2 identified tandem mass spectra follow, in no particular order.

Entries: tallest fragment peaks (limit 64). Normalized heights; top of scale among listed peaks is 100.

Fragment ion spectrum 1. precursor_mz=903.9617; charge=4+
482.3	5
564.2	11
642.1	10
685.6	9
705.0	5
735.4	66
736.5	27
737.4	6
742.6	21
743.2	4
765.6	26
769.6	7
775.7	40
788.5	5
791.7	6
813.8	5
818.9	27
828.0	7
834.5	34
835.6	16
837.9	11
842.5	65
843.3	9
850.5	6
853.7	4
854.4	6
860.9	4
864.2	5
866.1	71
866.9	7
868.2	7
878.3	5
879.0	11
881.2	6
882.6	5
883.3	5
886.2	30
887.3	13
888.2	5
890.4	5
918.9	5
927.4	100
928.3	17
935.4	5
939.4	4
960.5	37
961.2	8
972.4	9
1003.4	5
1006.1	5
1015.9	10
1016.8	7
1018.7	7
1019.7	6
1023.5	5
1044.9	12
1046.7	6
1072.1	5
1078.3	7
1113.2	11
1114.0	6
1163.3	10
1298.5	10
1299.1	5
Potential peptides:
- [TMTpro]-SLRDDYEVSC[Carbamidomethyl]PELDQLVEAALAVPGVYGSR	90%
Formula: C151[13C]7H251N39[15N]2O53S; Share of listed intensity explained: 27%; Source protein: Galactokinase (GALK1, P51570)
Fragment matches:
- 735.4: y7
- 834.5: y8
- 736.5: y7 13C
- 765.6: b10(2+)
- 742.6: y15-H2O(2+)
- 835.6: y8 13C
- 564.2: y5-NH3
- 1113.2: b16(2+)
- 642.1: b8(2+)
- 1298.5: b20(2+)
- 685.6: b9(2+)
- 1018.7: y10
- 482.3: y4

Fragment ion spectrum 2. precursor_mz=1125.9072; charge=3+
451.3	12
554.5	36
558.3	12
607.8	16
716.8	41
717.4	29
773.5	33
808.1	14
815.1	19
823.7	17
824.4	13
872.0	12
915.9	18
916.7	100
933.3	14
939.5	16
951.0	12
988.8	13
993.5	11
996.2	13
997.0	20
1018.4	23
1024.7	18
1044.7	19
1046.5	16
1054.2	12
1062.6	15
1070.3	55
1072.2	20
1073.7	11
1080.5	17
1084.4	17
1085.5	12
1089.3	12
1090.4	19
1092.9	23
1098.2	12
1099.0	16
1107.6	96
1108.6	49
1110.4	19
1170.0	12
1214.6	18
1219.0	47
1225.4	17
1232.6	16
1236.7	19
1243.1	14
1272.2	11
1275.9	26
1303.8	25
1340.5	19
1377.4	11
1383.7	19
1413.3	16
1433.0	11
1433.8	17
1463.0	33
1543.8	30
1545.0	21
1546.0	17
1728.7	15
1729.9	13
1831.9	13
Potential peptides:
- [TMTpro]-AYHEQLSVAEITNAC[Carbamidomethyl]FEPANQM[Oxidation]VK[TMTpro] at M+1	90%
Formula: C135[13C]14H234N34[15N]4O46S2; Share of listed intensity explained: 58%
Fragment matches:
- 916.7: b14(2+)
- 1107.6: y7
- 1070.3: b16(2+)
- 1108.6: y7 13C
- 1219.0: b19(2+)
- 716.8: b10(2+)
- 554.5: y7(2+)
- 773.5: b11(2+)
- 1463.0: b23(2+)
- 1543.8: y10
- 1275.9: b20(2+)
- 1303.8: b9
- 1545.0: y10 13C
- 1072.2: y16(2+)
- 815.1: b12-H2O(2+)
- 1383.7: y9
- 1236.7: y8
- 1214.6: b8-H2O
- 939.5: y5
- 1046.5: b6
- 1413.3: b22(2+)
- 1232.6: b8
- 808.1: y11(2+)
- 824.4: b12(2+)
- 1831.9: b14
- 451.3: y1
- 872.0: b13-H2O(2+)

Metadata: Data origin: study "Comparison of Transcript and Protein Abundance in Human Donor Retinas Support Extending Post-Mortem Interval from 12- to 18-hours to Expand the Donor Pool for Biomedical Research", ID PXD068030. Sample source (organism): Homo sapiens. enzyme=trypsin. MS/MS on Orbitrap Eclipse, fragmentation by CID. MS2 resolution: low (0.5 m/z tolerance).